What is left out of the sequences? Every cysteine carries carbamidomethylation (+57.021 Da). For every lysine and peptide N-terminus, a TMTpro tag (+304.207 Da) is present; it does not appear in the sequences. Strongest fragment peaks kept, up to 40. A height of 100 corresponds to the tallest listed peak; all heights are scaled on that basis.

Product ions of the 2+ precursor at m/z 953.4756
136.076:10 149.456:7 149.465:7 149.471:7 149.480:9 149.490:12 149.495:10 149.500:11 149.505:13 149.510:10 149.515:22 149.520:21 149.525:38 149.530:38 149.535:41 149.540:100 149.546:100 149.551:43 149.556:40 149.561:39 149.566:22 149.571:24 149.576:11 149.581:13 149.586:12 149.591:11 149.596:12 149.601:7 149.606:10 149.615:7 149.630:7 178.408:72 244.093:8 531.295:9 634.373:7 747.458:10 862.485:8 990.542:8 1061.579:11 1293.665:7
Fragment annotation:
136.076 imm(Y)
244.093 y2-H2O
634.373 b3
747.458 b4
862.485 b5
990.542 b6
1061.579 b7
1293.665 b9-H2O
Plausible peptides:
1. DLTLDQAYSYAVEN - 75%
Measured neutral mass: 1904.937 Da

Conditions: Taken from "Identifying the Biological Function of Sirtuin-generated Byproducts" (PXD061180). The biological material was derived from Homo sapiens. Recorded for this sample: strain: HCT116; material: cell lysate; extract: soluble fraction after 48-58 °C heat gradient; multiplexed treatments: water control, O-acetyl-ADP-ribose, ADP-ribose, nicotinamide, NAD, AMP (1 mM each). Protein digestion was performed with trypsin. Acquisition details: instrument Orbitrap Fusion Lumos, fragmentation HCD.